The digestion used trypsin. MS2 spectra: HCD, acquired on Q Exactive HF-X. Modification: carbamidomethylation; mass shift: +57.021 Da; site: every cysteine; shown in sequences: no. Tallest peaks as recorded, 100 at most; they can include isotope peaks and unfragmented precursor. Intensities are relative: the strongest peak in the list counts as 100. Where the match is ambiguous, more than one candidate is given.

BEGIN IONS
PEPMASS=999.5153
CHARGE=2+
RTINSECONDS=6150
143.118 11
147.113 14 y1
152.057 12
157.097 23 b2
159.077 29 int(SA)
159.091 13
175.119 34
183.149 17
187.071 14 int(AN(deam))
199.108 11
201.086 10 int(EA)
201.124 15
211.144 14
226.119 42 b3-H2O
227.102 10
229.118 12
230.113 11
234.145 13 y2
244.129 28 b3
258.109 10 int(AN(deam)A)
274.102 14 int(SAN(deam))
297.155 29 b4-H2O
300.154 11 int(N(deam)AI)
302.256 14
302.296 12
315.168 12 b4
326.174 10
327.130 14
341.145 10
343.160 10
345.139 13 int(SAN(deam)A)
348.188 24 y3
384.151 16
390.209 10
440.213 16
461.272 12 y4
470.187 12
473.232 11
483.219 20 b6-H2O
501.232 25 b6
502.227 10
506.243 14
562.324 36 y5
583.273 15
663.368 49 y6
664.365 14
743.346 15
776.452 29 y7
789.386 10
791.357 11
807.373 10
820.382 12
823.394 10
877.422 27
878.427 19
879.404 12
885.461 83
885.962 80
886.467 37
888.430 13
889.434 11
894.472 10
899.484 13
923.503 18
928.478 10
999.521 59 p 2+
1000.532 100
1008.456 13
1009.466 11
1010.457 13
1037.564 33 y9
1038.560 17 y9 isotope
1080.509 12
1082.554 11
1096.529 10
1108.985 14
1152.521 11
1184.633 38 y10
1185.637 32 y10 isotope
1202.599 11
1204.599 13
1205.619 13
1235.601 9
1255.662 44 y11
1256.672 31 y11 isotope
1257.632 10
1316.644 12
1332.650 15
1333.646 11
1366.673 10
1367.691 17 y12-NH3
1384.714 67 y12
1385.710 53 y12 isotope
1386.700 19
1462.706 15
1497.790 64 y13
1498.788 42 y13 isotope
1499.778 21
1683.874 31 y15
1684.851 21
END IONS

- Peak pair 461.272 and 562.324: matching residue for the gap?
  The match is threonine (T): gap 101.052, residue mass 101.048.

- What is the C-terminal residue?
  Lysine (K).

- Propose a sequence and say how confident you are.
  1. GVSAN(deam)AIEAFNFLTTLNSK 98%

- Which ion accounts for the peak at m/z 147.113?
  You are looking at y1 at m/z 147.113, which corresponds to the last residue (K), charge 1+.

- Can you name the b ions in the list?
  b2, b3, b4 and b6.